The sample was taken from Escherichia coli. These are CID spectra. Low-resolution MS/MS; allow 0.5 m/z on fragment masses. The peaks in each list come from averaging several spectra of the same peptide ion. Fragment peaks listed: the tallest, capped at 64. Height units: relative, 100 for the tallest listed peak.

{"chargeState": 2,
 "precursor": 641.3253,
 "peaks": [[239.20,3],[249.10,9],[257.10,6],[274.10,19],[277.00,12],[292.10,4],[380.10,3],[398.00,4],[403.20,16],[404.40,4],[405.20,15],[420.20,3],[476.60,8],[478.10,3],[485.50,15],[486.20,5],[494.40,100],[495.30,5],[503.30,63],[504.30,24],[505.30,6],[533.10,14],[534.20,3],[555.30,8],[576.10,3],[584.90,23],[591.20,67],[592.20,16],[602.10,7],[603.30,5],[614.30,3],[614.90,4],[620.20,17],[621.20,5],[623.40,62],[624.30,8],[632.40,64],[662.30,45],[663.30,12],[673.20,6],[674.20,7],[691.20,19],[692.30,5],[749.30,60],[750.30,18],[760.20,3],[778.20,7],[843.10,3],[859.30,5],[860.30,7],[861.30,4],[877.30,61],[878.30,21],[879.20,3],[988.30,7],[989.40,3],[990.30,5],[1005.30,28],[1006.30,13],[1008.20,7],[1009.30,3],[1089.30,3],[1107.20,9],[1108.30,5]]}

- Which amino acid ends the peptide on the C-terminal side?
  Arginine (R)

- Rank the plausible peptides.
  IYQQSASTEVR
Match probability: 99%

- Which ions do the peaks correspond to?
  274.10: y2, 403.20: y3, 591.20: y5, 662.30: y6, 749.30: y7, 877.30: y8, 1005.30: y9, 503.30: y9²⁺, 584.90: y10²⁺, 277.00: b2, 405.20: b3, 533.10: b4, 620.20: b5, 691.20: b6, 778.20: b7, 257.10: y2-NH3, 486.20: y4-H2O, 859.30: y8-H2O, 860.30: y8-NH3, 988.30: y9-NH3, 602.10: b5-H2O, 673.20: b6-H2O, 674.20: b6-NH3, 760.20: b7-H2O, 990.30: b9-H2O, 249.10: a2, 632.40: parent-H2O²⁺, 404.40: y3+i, 534.20: b4+i, 592.20: y5+i, 621.20: b5+i, 663.30: y6+i, 692.30: b6+i, 750.30: y7+i, 878.30: y8+i, 989.40: y9-NH3+i, 1006.30: y9+i

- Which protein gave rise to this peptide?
  Uncharacterized protein YafE (yafE, P30866), residues 173 to 183.

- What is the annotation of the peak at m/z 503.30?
  m/z 503.30 is identified as y9²⁺, representing the last 9 residues (QQSASTEVR), charge 2+.

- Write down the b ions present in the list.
  b2, b3, b4, b5, b6 and b7.

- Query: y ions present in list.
  y2, y3, y5, y6, y7, y8, y9 and y10.